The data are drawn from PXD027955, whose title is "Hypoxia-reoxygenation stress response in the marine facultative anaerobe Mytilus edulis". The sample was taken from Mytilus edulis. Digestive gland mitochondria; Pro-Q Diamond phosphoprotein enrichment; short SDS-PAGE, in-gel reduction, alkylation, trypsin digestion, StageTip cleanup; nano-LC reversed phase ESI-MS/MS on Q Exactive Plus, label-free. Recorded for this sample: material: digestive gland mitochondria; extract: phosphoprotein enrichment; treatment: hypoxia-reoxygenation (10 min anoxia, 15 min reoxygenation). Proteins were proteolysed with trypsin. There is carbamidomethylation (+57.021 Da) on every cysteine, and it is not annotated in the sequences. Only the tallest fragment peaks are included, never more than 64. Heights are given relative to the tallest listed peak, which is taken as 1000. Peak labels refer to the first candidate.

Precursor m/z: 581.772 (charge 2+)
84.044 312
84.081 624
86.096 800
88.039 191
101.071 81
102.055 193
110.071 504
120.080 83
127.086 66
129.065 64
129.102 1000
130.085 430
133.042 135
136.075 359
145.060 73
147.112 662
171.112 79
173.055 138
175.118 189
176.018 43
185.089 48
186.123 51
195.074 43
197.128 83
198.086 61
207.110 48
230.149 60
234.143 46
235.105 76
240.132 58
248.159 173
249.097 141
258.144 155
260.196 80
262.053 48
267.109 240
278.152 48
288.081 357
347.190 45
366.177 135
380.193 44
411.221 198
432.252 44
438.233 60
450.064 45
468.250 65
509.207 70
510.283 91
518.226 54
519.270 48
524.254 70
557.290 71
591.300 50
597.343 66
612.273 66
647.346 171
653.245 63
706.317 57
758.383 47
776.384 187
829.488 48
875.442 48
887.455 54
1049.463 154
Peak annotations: immonium E-H2O (84.044), immonium K-NH3 (84.081), a1 (88.039), immonium E (102.055), immonium H (110.071), y1-H2O (129.102), y1-NH3 (130.085), immonium Y (136.075), a2 (145.060), y1 (147.112), b2 (173.055), y2-H2O (230.149), y2 (248.159), b3 (288.081), internal VEH (366.177), y3 (411.221), y7 2+ (438.233), y4 (510.283), y9 2+ (524.254), y5 (647.346), b6 (653.245), y6-H2O (758.383), y6 (776.384)
Top hit: DGDVEHVYTK (confident)
Chemical formula: C50H75N13O19; Calculated monoisotopic mass: 1161.5302 Da; Bonds covered: 9 of 9; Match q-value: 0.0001; Source protein: Uncharacterized protein (MEDL_16244, A0A8S3R999); Residues: 326-335; Observed mass: 1161.529 Da; Order taken from the database: none